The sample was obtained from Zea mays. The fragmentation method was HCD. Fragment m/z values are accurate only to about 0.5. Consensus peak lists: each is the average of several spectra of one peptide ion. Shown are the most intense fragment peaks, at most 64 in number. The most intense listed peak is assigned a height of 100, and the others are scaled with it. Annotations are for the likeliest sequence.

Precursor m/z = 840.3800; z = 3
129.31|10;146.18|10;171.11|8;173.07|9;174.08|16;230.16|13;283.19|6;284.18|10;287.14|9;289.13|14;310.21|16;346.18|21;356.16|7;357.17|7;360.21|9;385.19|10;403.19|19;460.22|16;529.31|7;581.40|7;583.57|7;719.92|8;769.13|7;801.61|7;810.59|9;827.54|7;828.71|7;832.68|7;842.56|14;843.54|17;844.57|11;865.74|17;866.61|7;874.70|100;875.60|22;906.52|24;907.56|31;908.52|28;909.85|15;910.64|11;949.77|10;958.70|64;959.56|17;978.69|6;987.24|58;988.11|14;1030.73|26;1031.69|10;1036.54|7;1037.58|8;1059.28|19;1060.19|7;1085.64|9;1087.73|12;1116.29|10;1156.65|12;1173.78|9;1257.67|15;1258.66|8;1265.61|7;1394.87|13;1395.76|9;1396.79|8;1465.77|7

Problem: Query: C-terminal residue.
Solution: K = lysine.

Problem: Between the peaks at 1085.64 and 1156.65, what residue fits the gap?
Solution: Observed 71.01, residue mass 71.04, matched to alanine (A).

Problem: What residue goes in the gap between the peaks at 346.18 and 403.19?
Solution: The residue matching the gap of 57.01 is glycine (G), residue mass 57.02.

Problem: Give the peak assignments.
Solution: 310.21 y2, 581.40 y4, 827.54 y6, 1085.64 y8, 1156.65 y9, 1257.67 y10, 1394.87 y11, 1465.77 y12, 769.13 y13++, 874.70 y15++, 583.57 y15+++, 909.85 y16++, 958.70 y17++, 987.24 y18++, 1030.73 y19++, 1059.28 y20++, 1087.73 y21++, 1116.29 y22++, 1173.78 y23++, 174.08 b1, 289.13 b2, 346.18 b3, 403.19 b4, 460.22 b5, 385.19 b4-H2O, 529.31 b6-H2O, 1036.54 b12-H2O, 146.18 a1, 1258.66 y10 isotope, 1395.76 y11 isotope

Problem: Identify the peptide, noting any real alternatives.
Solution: [Acetyl]-MDGGGSGPAPNAAHTAEEVFRDYK
Match confidence: high

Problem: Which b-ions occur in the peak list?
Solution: b1, b2, b3, b4 and b5.

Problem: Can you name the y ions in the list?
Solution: y2, y4, y6, y8, y9, y10, y11, y12, y13, y15, y16, y17, y18, y19, y20, y21, y22 and y23.

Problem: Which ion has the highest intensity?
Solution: Peak at m/z 874.70, assigned y15++: the last 15 residues (PNAAHTAEEVFRDYK), charge 2+.

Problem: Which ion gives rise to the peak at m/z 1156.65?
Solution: You are looking at y9 at m/z 1156.65, which corresponds to the last 9 residues (AEEVFRDYK), charge 1+.